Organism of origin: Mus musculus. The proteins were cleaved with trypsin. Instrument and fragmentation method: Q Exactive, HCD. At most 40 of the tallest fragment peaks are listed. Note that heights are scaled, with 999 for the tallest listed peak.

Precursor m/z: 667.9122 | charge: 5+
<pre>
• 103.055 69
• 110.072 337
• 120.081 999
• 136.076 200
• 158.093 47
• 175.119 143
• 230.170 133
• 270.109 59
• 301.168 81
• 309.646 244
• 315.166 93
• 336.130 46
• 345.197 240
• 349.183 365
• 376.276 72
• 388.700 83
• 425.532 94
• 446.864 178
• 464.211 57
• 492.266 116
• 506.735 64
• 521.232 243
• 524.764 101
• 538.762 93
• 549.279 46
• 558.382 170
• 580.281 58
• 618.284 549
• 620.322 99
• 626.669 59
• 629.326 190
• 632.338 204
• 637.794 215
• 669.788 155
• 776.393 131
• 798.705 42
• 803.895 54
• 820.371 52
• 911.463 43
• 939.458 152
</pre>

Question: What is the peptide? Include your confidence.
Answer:
  [TMT6plex]-DFHFYHM[Oxidation]DLYDSEDRLQLFPGDSSR (high)

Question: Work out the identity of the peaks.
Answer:
175.119	y1
349.183	y3
464.211	y4
521.232	y5
618.284	y6
309.646	y6++
803.895	y14++
345.197	b1
492.266	b2
629.326	b3
315.166	b3++
776.393	b4
388.700	b4++
939.458	b5
538.762	b6++
669.788	b8++
446.864	b8+++
158.093	y1-NH3
911.463	a5
270.109	int. PGD
110.072	H immonium
120.081	F immonium
136.076	Y immonium
230.170	whole tag

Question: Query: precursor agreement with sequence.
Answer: A theoretical m/z of 667.9111 puts the error at +1.6 ppm.